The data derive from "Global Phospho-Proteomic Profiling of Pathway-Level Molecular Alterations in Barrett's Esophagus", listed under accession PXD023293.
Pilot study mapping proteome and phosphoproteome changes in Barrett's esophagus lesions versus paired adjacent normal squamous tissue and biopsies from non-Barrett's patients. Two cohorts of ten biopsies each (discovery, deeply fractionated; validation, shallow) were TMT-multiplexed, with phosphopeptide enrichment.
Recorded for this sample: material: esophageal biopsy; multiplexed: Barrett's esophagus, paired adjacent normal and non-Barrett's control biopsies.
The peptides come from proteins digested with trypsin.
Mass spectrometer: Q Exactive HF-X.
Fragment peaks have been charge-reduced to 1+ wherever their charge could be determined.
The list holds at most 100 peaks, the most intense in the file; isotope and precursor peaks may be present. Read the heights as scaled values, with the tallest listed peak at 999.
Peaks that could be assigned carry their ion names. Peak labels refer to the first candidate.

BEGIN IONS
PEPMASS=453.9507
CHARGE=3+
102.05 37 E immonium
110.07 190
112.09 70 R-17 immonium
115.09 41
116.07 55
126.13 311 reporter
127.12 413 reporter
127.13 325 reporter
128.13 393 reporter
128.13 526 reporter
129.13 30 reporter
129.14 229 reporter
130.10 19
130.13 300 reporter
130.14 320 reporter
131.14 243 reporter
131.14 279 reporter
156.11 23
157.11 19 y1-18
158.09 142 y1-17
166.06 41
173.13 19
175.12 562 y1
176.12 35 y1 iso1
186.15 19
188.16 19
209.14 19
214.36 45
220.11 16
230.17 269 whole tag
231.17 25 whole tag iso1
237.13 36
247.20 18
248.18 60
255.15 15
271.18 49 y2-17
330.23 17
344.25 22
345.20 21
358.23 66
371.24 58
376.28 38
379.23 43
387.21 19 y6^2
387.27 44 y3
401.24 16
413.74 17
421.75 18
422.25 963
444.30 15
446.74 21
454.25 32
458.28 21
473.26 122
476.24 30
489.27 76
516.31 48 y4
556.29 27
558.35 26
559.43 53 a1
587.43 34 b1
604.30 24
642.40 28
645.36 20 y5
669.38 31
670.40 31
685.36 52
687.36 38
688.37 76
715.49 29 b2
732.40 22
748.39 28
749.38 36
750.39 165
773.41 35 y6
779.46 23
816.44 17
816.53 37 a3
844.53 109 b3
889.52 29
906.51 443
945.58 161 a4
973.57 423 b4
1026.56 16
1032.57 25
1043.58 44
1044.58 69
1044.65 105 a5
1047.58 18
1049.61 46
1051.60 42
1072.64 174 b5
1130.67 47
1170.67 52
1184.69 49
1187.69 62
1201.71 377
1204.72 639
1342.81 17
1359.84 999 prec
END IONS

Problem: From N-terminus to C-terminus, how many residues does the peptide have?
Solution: 7 residues in total.

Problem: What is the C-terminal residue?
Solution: That is arginine (R).

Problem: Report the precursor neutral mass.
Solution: 1358.830 Da, from (m/z − 1.00728) × 3.

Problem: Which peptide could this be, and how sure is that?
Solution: [+229.1629]-K[+229.1629]QEEVLR
Confidence in the match: firm, 99%
Alternatives: nothing close